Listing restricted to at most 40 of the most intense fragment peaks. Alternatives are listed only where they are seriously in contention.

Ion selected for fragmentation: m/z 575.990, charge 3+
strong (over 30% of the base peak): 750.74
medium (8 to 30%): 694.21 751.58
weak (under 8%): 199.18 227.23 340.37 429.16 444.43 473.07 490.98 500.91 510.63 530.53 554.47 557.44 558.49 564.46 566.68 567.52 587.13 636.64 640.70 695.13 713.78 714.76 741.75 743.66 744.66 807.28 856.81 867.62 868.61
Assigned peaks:
444.43 y7++
587.13 y10++ +IDG
636.64 y11++ +V
694.21 y12++ +D
750.74 y13++ +L
500.91 y13+++
807.28 y14++ +I
227.23 b2 +LI
554.47 b5 +LDV
199.18 a2
Rank 1: LILDVIDGDSHLFIR
Confidence: confident
Molecular formula: C79H128N20O23
Calculated monoisotopic mass: 1724.9461 Da
Matched intensity: 74%
Bond coverage: 6 of 14
Observed mass: 1724.948 Da

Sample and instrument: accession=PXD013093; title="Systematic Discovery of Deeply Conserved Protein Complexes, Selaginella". The specimen is from Selaginella moellendorffii. Experimental condition: run type: fraction series; material: green tissue; extract: native protein extract, size exclusion chromatography; fraction: SEC fraction 23. Proteolytic enzyme: trypsin. Instrument of acquisition: Orbitrap Fusion Lumos. The fragment scans are low resolution (about ±0.5 m/z).